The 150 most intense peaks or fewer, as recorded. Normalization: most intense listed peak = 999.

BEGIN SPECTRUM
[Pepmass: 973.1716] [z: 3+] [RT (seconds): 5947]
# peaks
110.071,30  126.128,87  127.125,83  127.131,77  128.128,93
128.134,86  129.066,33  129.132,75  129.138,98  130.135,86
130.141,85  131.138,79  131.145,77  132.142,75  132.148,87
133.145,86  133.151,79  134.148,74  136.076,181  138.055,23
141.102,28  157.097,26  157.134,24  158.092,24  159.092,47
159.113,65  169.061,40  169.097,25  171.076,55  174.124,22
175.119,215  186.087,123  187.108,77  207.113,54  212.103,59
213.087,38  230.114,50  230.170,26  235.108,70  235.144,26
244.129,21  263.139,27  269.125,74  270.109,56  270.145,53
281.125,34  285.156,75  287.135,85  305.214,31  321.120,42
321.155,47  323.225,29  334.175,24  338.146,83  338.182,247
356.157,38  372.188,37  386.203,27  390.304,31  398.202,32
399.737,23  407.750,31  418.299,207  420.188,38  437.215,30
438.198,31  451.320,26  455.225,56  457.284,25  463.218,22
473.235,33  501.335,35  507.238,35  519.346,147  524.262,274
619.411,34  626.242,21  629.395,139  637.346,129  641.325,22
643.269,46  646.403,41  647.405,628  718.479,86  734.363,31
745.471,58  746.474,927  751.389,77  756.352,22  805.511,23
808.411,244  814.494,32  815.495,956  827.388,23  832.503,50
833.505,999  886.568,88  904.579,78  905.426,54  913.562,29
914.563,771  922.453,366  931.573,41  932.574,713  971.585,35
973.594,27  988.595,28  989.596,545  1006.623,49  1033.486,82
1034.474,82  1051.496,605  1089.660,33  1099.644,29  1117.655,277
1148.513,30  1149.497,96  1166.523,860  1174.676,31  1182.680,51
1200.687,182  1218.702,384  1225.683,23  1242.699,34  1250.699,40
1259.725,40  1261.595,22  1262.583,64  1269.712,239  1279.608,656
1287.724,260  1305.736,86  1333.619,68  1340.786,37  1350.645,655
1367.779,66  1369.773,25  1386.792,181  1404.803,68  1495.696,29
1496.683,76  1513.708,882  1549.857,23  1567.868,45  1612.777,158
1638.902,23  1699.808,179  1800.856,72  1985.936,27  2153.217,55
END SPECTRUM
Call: [TMTpro]-LTQVSVGQTSVYALDENGNLWYR
Confidence: 99%
PTMs: a TMTpro tag on the N-terminus
Calculated monoisotopic mass: 2916.4942 Da
Precursor mass error: -0.4 ppm
Explained intensity: 88%
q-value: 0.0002
Organism: Rattus norvegicus
Order not shown by the fragments: none
Annotation: y1 at 175.119; y2 at 338.182; y3 at 524.262; y4 at 637.346; y5 at 751.389; y6 at 808.411; y7 at 922.453; y8 at 1051.496; y9 at 1166.523; y10 at 1279.608; y11 at 1350.645; y12 at 1513.708; y13 at 1612.777; y14 at 1699.808; y15 at 1800.856; y17 at 1985.936; b1 at 418.299; b2 at 519.346; b3 at 647.405; b4 at 746.474; b5 at 833.505; b6 at 932.574; b7 at 989.596; b8 at 1117.655; b9 at 1218.702; b10 at 1305.736; b11 at 1404.803; b12 at 1567.868; b13 at 1638.902; y1-NH3 at 158.092; y2-NH3 at 321.155; y3-NH3 at 507.238; y5-NH3 at 734.363; y7-NH3 at 905.426; y8-H2O at 1033.486; y8-NH3 at 1034.474; y9-H2O at 1148.513; y9-NH3 at 1149.497; y10-H2O at 1261.595; y10-NH3 at 1262.583; y11-NH3 at 1333.619; y12-H2O at 1495.696; y12-NH3 at 1496.683; b2-H2O at 501.335; b3-H2O at 629.395; b5-H2O at 815.495; b6-H2O at 914.563; b8-H2O at 1099.644; b9-H2O at 1200.687; b10-H2O at 1287.724; b11-H2O at 1386.792; b12-H2O at 1549.857; a1 at 390.304; a3 at 619.411; a4 at 718.479; a5 at 805.511; a6 at 904.579; a8 at 1089.660; internal VG at 157.097; internal VS-CO at 159.113; internal VS-H2O at 169.097; internal GQ at 186.087; internal VS at 187.108; internal YA-CO at 207.113; internal TQ-H2O at 212.103; internal TQ at 230.114; internal YA at 235.108; internal VY-CO at 235.144; internal SVG at 244.129; internal VY at 263.139; internal GQT-H2O at 269.125; internal VGQ at 285.156; internal GQT at 287.135; internal VYA at 334.175; internal SVGQ at 372.188; internal VGQT at 386.203; internal YALD at 463.218; imm(Y) at 136.076; imm(W) at 159.092; whole tag at 305.214; reporter at 126.128; reporter at 127.125; reporter at 127.131; reporter at 128.128; reporter at 128.134; reporter at 129.132; reporter at 129.138; reporter at 130.135; reporter at 130.141; reporter at 131.138; reporter at 131.145; reporter at 132.142; reporter at 132.148; reporter at 133.145; reporter at 133.151; reporter at 134.148

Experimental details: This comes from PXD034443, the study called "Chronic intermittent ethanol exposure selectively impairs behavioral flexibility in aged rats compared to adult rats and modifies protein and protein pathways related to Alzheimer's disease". Taxon: Rattus norvegicus. The digest was prepared with trypsin. Spectra from Q Exactive HF.